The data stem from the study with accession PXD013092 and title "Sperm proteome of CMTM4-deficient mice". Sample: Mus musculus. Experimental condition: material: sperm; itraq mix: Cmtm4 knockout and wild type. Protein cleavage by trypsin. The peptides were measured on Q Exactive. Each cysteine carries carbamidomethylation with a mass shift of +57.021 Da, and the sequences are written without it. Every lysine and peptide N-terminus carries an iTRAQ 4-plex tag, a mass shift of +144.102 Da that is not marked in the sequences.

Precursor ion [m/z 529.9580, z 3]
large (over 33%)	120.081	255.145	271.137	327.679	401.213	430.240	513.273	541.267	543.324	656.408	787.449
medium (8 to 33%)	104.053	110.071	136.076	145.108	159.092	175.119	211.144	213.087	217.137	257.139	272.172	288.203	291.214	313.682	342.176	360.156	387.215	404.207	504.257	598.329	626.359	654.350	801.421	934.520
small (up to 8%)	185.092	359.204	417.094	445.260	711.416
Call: MQHLFMILASPR - 99%
Monoisotopic mass: 1586.8547 Da; Mass error: -1.6 ppm; Bonds covered: 10 of 11; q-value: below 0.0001; From protein: CDK5 regulatory subunit-associated protein 3 (Cdk5rap3, Q99LM2); Residues: 414-425; Order taken from the database: M1-Q2
Peak assignments: 175.119 -> y1+ +R; 272.172 -> y2+ +P; 359.204 -> y3+ +S; 430.240 -> y4+ +A; 543.324 -> y5+ +L; 656.408 -> y6+ +I; 787.449 -> y7+ +M; 934.520 -> y8+ +F; 404.207 -> b2+ +MQ; 541.267 -> b3+ +H; 271.137 -> b3++; 654.350 -> b4+ +L; 327.679 -> b4++; 801.421 -> b5+ +F; 401.213 -> b5++; 255.145 -> y2-NH3+; 342.176 -> y3-NH3+; 513.273 -> a3+; 626.359 -> a4+; 185.092 -> int(SP); 104.053 -> M immonium; 110.071 -> H immonium; 120.081 -> F immonium; 145.108 -> tag ion